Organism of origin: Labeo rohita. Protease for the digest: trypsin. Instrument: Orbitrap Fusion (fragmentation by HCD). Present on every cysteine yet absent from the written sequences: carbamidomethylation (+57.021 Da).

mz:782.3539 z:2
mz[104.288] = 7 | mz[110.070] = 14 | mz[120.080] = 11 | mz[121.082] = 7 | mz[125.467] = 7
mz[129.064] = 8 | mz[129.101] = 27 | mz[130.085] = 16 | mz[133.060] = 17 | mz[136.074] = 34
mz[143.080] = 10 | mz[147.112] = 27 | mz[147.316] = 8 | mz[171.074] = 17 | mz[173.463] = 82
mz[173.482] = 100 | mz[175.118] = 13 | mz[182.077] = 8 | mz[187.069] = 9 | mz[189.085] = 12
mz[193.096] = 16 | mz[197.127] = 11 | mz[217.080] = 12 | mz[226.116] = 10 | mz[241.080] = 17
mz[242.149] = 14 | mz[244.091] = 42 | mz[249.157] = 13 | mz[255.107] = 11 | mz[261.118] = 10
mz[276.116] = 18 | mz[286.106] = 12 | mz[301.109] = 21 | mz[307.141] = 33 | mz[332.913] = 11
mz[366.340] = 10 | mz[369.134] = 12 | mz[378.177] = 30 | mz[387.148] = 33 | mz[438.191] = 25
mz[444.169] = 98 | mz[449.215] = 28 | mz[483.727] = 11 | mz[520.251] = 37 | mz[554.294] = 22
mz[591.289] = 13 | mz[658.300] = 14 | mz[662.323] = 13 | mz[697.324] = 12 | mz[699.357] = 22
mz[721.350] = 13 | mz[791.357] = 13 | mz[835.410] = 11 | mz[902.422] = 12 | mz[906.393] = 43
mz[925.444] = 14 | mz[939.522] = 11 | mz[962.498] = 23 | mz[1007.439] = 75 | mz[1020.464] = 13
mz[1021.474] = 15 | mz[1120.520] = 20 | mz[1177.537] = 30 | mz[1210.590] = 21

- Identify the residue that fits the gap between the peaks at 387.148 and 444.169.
  A residue mass of 57.021, that of glycine (G), matches the observed gap of 57.021.

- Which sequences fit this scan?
  (+42.01)-TDQGLTDEAAAAACK
How sure: 0.99

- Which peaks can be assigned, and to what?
  147.11 y1, 307.14 y2, 378.18 y3, 449.22 y4, 520.25 y5, 591.29 y6, 662.32 y7, 791.36 y8, 906.39 y9, 1007.44 y10, 1120.52 y11, 1177.54 y12, 387.15 b3, 444.17 b4, 658.30 b6, 129.10 y1-H2O, 130.09 y1-NH3, 241.08 b2-H2O, 369.13 b3-H2O, 143.08 AA internal, 189.09 TD-CO internal, 217.08 TD internal, 244.09 DQ internal